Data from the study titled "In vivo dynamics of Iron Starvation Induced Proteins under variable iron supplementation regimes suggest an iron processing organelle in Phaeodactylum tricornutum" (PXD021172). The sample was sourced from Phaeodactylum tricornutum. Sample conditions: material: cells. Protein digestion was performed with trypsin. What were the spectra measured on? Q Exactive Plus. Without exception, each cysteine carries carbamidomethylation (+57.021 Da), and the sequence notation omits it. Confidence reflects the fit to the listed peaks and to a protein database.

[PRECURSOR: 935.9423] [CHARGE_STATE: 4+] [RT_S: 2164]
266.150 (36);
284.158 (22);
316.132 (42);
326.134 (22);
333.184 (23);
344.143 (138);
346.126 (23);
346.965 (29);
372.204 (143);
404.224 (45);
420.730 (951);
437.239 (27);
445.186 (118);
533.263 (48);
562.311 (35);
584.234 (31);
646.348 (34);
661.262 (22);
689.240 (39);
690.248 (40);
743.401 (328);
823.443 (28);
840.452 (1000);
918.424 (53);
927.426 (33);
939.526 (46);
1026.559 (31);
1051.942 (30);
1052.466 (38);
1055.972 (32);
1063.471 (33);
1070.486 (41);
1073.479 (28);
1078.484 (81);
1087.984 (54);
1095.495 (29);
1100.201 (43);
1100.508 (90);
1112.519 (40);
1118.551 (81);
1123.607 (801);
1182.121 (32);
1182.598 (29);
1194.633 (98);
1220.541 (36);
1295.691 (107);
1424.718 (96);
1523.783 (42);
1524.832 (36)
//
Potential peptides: {"VEDTPM(ox)AEEDSSAKPENQDKVETAPSVPPLEASAR": "90%"}
Elemental formula: C155H250N42O63S
Precursor error: +0.8 ppm
Share of listed intensity explained: 82%
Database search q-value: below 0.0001
Source protein: Uncharacterized protein (PTTT1_LOCUS2780, A0A8J9WZL0)
Location: 2-36
Observed mass: 3739.740 Da
Order taken from the database: V1-D3, P5-A13, K14-K20, S33-R35
Fragment ions: 840.452 y8 | 420.730 y8²⁺ | 1123.607 y11 | 743.401 y7 | 372.204 y7²⁺ | 344.143 b3 | 445.186 b4 | 1295.691 y13 | 1194.633 y12 | 1424.718 y14 | 533.263 y5 | 939.526 y9 | 404.224 y4 | 316.132 int. PM(ox)A | 1523.783 y15 | 689.240 int. PM(ox)AEED | 266.150 int. PSV-H2O | 562.311 y11²⁺ | 646.348 y6 | 1182.121 y22²⁺ | 1026.559 y10 | 823.443 y8-NH3 | 437.239 int. PPLE | 333.184 y3 | 284.158 int. PSV | 326.134 b3-H2O